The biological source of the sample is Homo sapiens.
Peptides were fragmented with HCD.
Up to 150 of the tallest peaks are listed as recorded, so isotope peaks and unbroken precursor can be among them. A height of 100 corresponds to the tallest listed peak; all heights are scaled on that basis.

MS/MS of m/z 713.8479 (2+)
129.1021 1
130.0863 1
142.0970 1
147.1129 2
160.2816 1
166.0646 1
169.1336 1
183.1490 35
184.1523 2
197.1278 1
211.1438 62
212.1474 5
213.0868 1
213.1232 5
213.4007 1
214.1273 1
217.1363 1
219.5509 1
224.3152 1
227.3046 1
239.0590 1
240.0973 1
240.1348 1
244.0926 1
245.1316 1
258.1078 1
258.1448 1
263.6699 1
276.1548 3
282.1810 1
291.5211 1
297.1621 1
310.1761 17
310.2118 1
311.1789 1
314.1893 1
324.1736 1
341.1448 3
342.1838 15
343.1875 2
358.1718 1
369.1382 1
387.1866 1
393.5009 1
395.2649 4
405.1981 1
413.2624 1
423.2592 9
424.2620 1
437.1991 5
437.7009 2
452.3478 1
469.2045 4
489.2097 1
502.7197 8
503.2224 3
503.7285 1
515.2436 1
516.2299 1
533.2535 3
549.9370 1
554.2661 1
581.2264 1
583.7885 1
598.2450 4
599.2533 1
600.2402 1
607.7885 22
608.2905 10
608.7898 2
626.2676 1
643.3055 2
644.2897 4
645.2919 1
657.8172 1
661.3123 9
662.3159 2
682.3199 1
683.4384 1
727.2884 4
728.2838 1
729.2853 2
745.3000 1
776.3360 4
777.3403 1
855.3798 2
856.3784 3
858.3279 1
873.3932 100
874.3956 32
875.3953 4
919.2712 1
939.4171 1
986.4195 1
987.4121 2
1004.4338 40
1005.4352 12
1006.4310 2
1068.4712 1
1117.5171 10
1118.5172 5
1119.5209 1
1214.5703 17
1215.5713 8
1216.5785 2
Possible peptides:
1) (ac)-AVPLMPDQQEEK	99%
PTMs: acetylation on the N-terminus | Mass error: +0.2 ppm | Explained intensity: 96% | From protein: Kinesin-like protein KIF6 (KIF6, Q6ZMV9) | Observed mass: 1425.681 Da
Explained peaks: 129.1021 = y1-H2O; 130.0863 = y1-NH3; 147.1129 = y1; 169.1336 = internal-VP-CO; 183.1490 = internal-PL-CO; 184.1523 = internal-PL-CO M+1; 197.1278 = internal-VP; 211.1438 = internal-PL; 212.1474 = internal-PL M+1; 213.0868 = internal-PD; 213.1232 = b2; 214.1273 = b2 M+1; 217.1363 = internal-LM-CO; 240.0973 = internal-QE-H2O; 244.0926 = internal-DQ; 245.1316 = internal-LM; 258.1078 = internal-QE; 258.1448 = y2-H2O; 276.1548 = y2; 282.1810 = a3; 310.1761 = b3; 310.2118 = internal-VPL; 311.1789 = b3 M+1; 341.1448 = internal-PDQ; 342.1838 = internal-PLM; 343.1875 = internal-PLM M+1; 387.1866 = y3-H2O; 395.2649 = a4; 405.1981 = y3; 423.2592 = b4; 424.2620 = b4 M+1; 437.1991 = y7²⁺; 437.7009 = y7²⁺ M+1; 469.2045 = internal-PDQQ; 502.7197 = y8²⁺; 503.2224 = y8²⁺ M+1; 503.7285 = y8²⁺ M+2; 515.2436 = y4-H2O; 516.2299 = y4-NH3; 533.2535 = y4; 554.2661 = internal-PLMPD; 598.2450 = internal-PDQQE; 599.2533 = internal-PDQQE M+1; 607.7885 = y10²⁺; 608.2905 = y10²⁺ M+1; 608.7898 = y10²⁺ M+2; 643.3055 = y5-H2O; 644.2897 = y5-NH3; 645.2919 = y5-NH3 M+1; 661.3123 = y5; 662.3159 = y5 M+1; 682.3199 = internal-PLMPDQ; 727.2884 = internal-PDQQEE; 776.3360 = y6; 777.3403 = y6 M+1; 855.3798 = y7-H2O; 873.3932 = y7; 874.3956 = y7 M+1; 875.3953 = y7 M+2; 986.4195 = y8-H2O; 987.4121 = y8-NH3; 1004.4338 = y8; 1005.4352 = y8 M+1; 1006.4310 = y8 M+2; 1117.5171 = y9; 1118.5172 = y9 M+1; 1119.5209 = y9 M+2; 1214.5703 = y10; 1215.5713 = y10 M+1; 1216.5785 = y10 M+2